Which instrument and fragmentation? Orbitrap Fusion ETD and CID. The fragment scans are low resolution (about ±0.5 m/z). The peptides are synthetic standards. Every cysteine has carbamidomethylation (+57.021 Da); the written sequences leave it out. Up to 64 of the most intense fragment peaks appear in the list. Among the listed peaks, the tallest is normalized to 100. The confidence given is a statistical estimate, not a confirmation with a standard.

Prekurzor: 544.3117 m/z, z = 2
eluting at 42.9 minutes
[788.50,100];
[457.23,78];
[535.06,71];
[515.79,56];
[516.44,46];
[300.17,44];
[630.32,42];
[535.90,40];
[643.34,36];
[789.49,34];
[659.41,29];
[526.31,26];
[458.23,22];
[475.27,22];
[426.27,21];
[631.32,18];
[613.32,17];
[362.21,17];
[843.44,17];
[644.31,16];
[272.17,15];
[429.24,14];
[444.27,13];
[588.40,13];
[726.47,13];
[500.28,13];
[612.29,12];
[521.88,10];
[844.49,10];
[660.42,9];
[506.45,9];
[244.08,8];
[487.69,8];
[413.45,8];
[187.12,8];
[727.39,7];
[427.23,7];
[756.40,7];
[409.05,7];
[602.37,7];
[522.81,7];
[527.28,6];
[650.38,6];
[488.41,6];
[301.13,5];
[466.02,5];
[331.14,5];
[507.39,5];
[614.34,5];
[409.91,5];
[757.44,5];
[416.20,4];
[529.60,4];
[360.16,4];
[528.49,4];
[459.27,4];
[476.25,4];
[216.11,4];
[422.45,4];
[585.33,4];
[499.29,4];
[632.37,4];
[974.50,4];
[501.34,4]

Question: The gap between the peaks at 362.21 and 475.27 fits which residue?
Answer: Observed difference: 113.06. Matching residue: leucine or isoleucine (L/I). Residue mass: 113.08.

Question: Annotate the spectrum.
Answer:
y3 +NTK 362.21
y4 +L 475.27
y5 +L 588.40
y6 +A 659.41
y7 +E 788.50
y8 +W 974.50
b2 +LW 300.17
b3 +E 429.24
b4 +A 500.28
b5 +L 613.32
b6 +L 726.47
a2 272.17
a5 585.33
precursor-H2O++ 535.06
y4 M+1 476.25
b4 M+1 501.34
b5 M+1 614.34
y6 M+1 660.42
b6 M+1 727.39
y7 M+1 789.49

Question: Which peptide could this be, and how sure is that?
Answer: LWEALLNTK
P(correct): 99%